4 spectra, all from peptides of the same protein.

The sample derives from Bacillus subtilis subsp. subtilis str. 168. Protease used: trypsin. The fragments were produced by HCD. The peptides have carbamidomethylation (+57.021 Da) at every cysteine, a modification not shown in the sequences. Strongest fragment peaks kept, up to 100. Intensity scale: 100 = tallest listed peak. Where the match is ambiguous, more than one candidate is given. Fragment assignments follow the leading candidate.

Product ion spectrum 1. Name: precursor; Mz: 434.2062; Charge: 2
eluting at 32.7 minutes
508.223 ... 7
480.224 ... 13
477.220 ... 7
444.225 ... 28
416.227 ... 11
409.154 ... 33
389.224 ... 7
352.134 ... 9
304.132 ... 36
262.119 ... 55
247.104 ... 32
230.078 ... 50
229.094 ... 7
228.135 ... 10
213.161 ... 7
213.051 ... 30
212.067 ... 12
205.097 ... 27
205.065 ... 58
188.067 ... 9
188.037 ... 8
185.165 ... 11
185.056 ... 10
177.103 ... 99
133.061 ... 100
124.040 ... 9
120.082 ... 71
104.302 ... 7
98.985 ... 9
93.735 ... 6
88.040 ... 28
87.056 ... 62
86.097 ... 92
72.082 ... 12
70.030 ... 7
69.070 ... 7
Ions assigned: y1 +N = 133.061, y2 +N = 247.104, b2 +GF = 205.097, b3 +G = 262.119, b4 +M[Oxidation] = 409.154, b5 +V = 508.223, y2-18 = 229.094, y2-17 = 230.078, b5-64 = 444.225, a2 = 177.103, internal VI-28 = 185.165, internal GM[Oxidation] = 205.065, internal VI = 213.161, internal IN = 228.135, internal GM[Oxidation]V = 304.132, internal FGM[Oxidation] = 352.134, V immonium = 72.082, L/I immonium = 86.097, N immonium = 87.056, F immonium = 120.082
Interpretation: GFGM[Oxidation]VINN
Match probability: 0.99
Competing matches: none close

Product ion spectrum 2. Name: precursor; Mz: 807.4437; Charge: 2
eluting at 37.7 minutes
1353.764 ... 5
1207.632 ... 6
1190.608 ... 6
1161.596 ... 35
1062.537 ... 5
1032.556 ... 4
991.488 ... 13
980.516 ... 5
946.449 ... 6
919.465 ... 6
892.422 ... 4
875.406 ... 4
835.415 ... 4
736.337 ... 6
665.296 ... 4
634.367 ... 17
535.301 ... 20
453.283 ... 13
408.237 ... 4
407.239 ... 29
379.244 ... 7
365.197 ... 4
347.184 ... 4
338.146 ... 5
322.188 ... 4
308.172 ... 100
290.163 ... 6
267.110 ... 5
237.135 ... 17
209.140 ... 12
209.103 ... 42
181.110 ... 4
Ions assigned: y4 = 453.283, y9 = 980.516, y11 +QV = 1207.632, b3 +VAH = 308.172, b4 +V = 407.239, b5 +Q = 535.301, b6 +V = 634.367, b9 +GNN = 919.465, b10 +L = 1032.556, b11 +E = 1161.596, y10-17 = 1062.537, y11-17 = 1190.608, b3-18 = 290.163, a4 = 379.244, internal AH-28 = 181.110, internal AH = 209.103, internal HV-28 = 209.140, internal HV = 237.135, internal EH = 267.110, internal HAL = 322.188, internal EHA = 338.146
Interpretation: VAHVQVGNNLEHALL
Match probability: 0.99
Competing matches: none close

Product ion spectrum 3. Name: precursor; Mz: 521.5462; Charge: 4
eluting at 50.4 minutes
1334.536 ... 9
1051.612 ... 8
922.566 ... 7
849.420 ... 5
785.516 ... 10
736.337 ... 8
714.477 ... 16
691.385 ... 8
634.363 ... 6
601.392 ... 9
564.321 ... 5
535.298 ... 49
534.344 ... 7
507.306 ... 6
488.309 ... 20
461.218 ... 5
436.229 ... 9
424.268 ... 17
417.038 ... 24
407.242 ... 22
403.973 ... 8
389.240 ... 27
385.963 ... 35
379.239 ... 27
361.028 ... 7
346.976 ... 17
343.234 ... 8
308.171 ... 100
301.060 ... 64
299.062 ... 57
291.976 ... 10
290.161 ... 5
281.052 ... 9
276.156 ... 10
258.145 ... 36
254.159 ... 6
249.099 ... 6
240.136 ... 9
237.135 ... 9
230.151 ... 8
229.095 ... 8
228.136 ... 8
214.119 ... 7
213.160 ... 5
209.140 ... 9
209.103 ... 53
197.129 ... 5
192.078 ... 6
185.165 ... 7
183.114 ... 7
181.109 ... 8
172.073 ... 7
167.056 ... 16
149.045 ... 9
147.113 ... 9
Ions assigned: y1 +K = 147.113, y2 +T[Formyl] = 276.156, y3 +L = 389.240, y4 +V = 488.309, y5 +L = 601.392, y6 +L = 714.477, y7 +A = 785.516, y8 +H = 922.566, y9 +E = 1051.612, b3 +VAH = 308.171, b4 +V = 407.242, b5 +Q = 535.298, b6 +V = 634.363, b7 +G = 691.385, y2-18 = 258.145, b3-18 = 290.161, a5 = 507.306, internal AHVQ = 436.229
Interpretation: VAHVQVGNNLEHALLVLT[Formyl]K
Match probability: 0.90
Competing matches: none close

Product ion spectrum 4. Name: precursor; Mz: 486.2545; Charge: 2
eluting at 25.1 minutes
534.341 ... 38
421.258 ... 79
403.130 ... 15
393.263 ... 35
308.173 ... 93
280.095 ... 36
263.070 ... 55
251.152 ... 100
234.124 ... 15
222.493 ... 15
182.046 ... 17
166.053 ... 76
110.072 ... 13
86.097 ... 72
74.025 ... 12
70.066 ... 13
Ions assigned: y1 +M[Oxidation] = 166.053, y2 +N = 280.095, b2 +LH = 251.152, b3 +G = 308.173, b4 +L = 421.258, b5 +I = 534.341, y2-17 = 263.070, a4 = 393.263, L/I immonium = 86.097, H immonium = 110.072
Interpretation: LHGLIGTNM[Oxidation]
Match probability: 0.99
Competing matches: none close

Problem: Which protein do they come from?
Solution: Cyclic di-AMP receptor B (darB, O31698).

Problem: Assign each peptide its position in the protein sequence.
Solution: VAHVQVGNNLEHALL (24-38), VAHVQVGNNLEHALLVLTK (24-42), LHGLIGTNM (57-65), GFGMVINN (106-113).

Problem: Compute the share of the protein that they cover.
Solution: 36 of 147 residues; coverage 24%.